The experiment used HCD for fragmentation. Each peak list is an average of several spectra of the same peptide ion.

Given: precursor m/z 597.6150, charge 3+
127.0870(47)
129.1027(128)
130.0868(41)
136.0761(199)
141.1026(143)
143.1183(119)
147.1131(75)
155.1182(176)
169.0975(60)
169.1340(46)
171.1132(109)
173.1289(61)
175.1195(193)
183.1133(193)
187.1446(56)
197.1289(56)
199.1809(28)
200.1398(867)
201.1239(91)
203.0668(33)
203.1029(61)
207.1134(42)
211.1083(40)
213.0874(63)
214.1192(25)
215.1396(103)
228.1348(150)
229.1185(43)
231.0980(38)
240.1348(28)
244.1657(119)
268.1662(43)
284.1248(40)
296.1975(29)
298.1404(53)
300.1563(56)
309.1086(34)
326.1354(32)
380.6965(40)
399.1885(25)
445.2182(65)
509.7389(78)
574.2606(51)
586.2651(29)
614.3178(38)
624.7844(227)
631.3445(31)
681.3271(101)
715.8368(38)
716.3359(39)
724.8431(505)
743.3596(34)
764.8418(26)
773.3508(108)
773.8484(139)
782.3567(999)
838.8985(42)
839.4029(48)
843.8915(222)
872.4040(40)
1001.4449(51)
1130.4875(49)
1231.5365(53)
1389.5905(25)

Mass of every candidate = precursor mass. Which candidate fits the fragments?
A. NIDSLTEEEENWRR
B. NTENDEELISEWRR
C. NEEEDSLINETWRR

A (NIDSLTEEEENWRR). Matching b and y ions: 12 for A, 2 for B and 2 for C.

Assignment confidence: near certain, 99%
Labelled peaks: 782.36 = y12²⁺, 200.14 = a2, 724.84 = y11²⁺, 624.78 = y9²⁺, 183.11 = int SL-H2O, 175.12 = y1, 228.13 = b2, 773.85 = y12-NH3²⁺, 215.14 = int LT, 681.33 = y10²⁺, 201.12 = int SL, 509.74 = y7²⁺, 445.22 = y6²⁺, 213.09 = int TE-H2O, 173.13 = int SL-CO, 203.10 = int TE-CO, 197.13 = int LT-H2O, 187.14 = int LT-CO, 1231.54 = y9-NH3, 574.26 = y8²⁺, 1001.44 = y7-NH3, 1130.49 = y8-NH3, 839.40 = y13²⁺ M+1, 229.12 = int ID, 838.90 = y13²⁺, 872.40 = y6-NH3, 380.70 = y5²⁺, 211.11 = b2-NH3, 716.34 = y11-NH3²⁺, 231.10 = int TE, 614.32 = y4-NH3, 715.84 = y11-H2O²⁺, 743.36 = y5-NH3, 203.07 = int DS, 326.14 = b3-NH3, 631.34 = y4